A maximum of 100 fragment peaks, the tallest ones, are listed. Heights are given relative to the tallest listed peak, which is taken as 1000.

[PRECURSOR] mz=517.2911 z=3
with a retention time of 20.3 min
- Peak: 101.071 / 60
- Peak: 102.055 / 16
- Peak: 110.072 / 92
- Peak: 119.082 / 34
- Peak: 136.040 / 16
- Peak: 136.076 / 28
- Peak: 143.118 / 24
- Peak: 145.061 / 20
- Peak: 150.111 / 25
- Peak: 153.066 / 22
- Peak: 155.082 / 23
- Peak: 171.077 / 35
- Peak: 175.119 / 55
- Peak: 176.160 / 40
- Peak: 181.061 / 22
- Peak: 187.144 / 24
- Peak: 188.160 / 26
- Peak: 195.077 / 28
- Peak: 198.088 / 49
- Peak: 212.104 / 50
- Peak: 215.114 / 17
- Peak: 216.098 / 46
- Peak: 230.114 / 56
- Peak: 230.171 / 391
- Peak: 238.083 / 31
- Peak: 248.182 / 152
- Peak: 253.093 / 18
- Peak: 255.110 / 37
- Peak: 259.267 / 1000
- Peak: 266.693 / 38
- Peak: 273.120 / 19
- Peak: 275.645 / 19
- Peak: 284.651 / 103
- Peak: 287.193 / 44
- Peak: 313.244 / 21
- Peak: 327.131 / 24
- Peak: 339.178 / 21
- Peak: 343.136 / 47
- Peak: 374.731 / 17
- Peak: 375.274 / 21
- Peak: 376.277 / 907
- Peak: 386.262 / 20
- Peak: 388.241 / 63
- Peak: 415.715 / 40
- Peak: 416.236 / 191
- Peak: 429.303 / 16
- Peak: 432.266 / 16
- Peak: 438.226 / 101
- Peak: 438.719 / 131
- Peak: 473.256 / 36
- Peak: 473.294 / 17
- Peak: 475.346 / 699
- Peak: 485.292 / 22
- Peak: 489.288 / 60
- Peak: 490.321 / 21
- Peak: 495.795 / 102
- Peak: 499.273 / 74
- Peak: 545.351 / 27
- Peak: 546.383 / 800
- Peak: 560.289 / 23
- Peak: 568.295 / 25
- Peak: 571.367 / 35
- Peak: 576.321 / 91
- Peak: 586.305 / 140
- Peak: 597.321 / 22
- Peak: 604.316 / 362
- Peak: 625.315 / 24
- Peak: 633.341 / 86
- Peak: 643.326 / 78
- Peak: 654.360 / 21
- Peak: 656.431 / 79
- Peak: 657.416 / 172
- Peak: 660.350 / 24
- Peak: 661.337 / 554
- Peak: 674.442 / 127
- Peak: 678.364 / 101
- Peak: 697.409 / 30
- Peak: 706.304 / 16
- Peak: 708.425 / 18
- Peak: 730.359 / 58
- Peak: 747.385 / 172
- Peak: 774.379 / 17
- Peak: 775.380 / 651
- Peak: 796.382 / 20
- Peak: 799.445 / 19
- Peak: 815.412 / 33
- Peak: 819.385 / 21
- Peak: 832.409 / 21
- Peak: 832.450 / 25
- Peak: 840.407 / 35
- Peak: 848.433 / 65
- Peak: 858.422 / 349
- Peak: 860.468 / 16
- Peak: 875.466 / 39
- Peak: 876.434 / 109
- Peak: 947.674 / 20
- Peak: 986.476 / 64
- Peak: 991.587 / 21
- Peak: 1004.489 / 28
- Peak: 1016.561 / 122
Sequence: (+229.16)-GETSGNTQAVK(+229.16)
ID confidence: very strong, 99%
Competing matches: none in contention
PTMs: a TMT 6/10/11-plex tag on the N-terminus and a TMT 6/10/11-plex tag on K11 | Chemical formula: C59[13C]8H114N16[15N]2O23 | Mass error: +0.1 ppm | Share of listed intensity explained: 67% | Source protein: Histidine biosynthesis bifunctional protein HisIE (hisI, O34912) | Residues: 61-71 | Species: Bacillus subtilis | Neutral mass: 1548.851 Da
Peak assignments:
101.071	immonium Q
102.055	immonium E
145.061	internal SG
198.088	internal NT-H2O
212.104	internal TQ-H2O
216.098	internal NT
230.114	internal TQ
230.171	cleaved tag
255.110	internal GNT-H2O
273.120	internal GNT
287.193	b1
376.277	y1
416.236	b2
475.346	y2
489.288	a3
499.273	b3-H2O
546.383	y3
576.321	a4
586.305	b4-H2O
604.316	b4
633.341	a5
643.326	b5-H2O
656.431	y4-H2O
657.416	y4-NH3
661.337	b5
674.442	y4
747.385	a6
775.380	b6
848.433	a7
858.422	b7-H2O
876.434	b7
986.476	b8-H2O
1004.489	b8
1016.561	y8-NH3

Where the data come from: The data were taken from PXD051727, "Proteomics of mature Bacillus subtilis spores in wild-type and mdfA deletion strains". Sample from Bacillus subtilis PY79. The sample: strain: PY79; material: mature spores; extract: high pH reversed-phase peptide fraction; fraction: 3. The digestion used trypsin. The instrument used was Orbitrap Fusion.